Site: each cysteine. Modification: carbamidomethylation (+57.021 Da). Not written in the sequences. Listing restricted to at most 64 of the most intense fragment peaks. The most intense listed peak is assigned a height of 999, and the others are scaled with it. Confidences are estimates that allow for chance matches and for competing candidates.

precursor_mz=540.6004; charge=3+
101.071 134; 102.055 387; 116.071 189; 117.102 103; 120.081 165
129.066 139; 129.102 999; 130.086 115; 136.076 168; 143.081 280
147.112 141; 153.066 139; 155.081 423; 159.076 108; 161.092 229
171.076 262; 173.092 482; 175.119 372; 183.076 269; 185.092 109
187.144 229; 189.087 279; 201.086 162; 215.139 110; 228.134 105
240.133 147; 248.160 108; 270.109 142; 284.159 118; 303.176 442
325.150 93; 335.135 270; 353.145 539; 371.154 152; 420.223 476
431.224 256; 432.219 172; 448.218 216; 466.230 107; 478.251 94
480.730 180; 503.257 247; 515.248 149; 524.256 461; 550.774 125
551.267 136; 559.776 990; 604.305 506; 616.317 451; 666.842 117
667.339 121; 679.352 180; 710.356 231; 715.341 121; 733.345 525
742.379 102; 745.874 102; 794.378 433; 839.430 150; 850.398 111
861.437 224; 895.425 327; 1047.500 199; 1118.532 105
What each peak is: 101.071 [immonium Q]; 102.055 [a1]; 129.066 [AG internal]; 159.076 [AS internal]; 161.092 [ST-CO internal]; 171.076 [ST-H2O internal]; 173.092 [a2]; 175.119 [y1]; 183.076 [b2-H2O]; 187.144 [TL-CO internal]; 189.087 [ST internal]; 201.086 [b2]; 215.139 [TL internal]; 270.109 [b3-H2O]; 303.176 [y2]; 371.154 [b4-H2O]; 431.224 [y7(2+)]; 432.219 [y3]; 503.257 [y4]; 515.248 [y9-H2O(2+)]; 524.256 [y9(2+)]; 550.774 [y10-H2O(2+)]; 551.267 [y10-NH3(2+)]; 559.776 [y10(2+)]; 604.305 [y5]; 616.317 [y11(2+)]; 666.842 [y12(2+)]; 667.339 [y12(2+)+i]; 710.356 [y13(2+)]; 715.341 [y6-H2O]; 733.345 [y6]; 745.874 [y14(2+)]; 861.437 [y7]; 1047.500 [y9]; 1118.532 [y10]
What it could be:
  EASTLAGEKETAEQR - 99%
Formula: C65H110N20O28
Calculated monoisotopic mass: 1618.7798 Da
Precursor mass error: -0.3 ppm
Explained intensity: 58%
Cleavages seen: 13 of 14
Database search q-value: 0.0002
Protein: Uncharacterized protein (D9Q98_004762, A0A9D4YXR7)
Residues: 340-354
Neutral mass: 1618.779 Da
Residues whose order the peaks leave open: G7-E8

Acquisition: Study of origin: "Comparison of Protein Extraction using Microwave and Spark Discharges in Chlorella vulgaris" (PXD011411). Species sampled: Chlorella vulgaris. The study compares protein extraction from the green alga Chlorella vulgaris by classical microwave treatment and by a self-developed spark discharge (plasma), and looks at protein modifications to judge which method is gentler. Proteins were recovered from the supernatant and the pellet, processed either directly after treatment or after 2 h incubation on ice. For digestion, trypsin was used. MS2 spectra: HCD, acquired on Q Exactive.